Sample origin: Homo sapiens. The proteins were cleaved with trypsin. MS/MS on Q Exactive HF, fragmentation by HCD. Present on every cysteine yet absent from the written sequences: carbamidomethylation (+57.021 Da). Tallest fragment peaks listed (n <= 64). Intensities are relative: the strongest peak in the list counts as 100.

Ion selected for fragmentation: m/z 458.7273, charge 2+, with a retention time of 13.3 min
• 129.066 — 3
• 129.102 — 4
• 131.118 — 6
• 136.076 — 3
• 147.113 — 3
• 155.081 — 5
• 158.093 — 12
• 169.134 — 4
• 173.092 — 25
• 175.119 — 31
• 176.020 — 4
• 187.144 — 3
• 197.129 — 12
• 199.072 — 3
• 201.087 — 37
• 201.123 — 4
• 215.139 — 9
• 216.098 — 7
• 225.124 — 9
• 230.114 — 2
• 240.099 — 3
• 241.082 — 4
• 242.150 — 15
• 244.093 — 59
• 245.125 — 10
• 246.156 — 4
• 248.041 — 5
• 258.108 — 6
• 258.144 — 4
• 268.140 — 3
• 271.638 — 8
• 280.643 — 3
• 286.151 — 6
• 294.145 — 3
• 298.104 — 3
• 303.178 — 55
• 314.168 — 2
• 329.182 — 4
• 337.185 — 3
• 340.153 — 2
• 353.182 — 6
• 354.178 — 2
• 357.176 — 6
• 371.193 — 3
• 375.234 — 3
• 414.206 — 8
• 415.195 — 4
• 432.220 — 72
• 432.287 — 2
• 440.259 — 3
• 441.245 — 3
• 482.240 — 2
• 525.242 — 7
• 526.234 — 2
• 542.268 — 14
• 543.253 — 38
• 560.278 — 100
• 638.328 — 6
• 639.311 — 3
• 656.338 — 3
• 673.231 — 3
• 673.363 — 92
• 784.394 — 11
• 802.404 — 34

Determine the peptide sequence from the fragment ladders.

The precursor has m/z 458.7273 and charge 2+, which gives a neutral mass of 915.440 Da.

y series, C-terminal residue first, counted from water plus a proton (19.018):
y1 175.119: +156.101 = R
y2 246.156: +71.037 = A
y3 303.178: +57.022 = G
y4 432.220: +129.042 = E
y5 560.278: +128.058 = Q
y6 673.363: +113.085 = L/I
y7 802.404: +129.041 = E
Delta (MH+ - last y): 114.04 = possibly N, or G + G

b ladder, starting at 1.007 for a proton, read from the N-terminus:
b2 244.093: +243.086 = possibly D + Q, or E + N, or G + W
b3 357.176: +113.083 = L/I

Partial sequence: [114.04]ELQEGAR. L = Leu or Ile.

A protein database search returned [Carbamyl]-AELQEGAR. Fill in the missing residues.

114.04 = [Carbamyl]-A (calculated 114.043)
Peptide mass: 915.441 Da (calculated).

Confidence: 0.90
Peak annotations: 129.066 -> internal GA, 158.093 -> y1-NH3, 175.119 -> y1, 216.098 -> a2, 230.114 -> internal QE-CO, 240.099 -> internal QE-H2O, 242.150 -> internal LQ, 244.093 -> b2, 246.156 -> y2, 258.108 -> internal QE, 271.638 -> y5-H2O++, 280.643 -> y5++, 286.151 -> y3-NH3, 303.178 -> y3, 329.182 -> a3, 337.185 -> y6++, 353.182 -> internal ELQ-H2O, 357.176 -> b3, 371.193 -> internal ELQ, 414.206 -> y4-H2O, 415.195 -> y4-NH3, 432.220 -> y4, 542.268 -> y5-H2O, 543.253 -> y5-NH3, 560.278 -> y5, 656.338 -> y6-NH3, 673.363 -> y6, 784.394 -> y7-H2O, 802.404 -> y7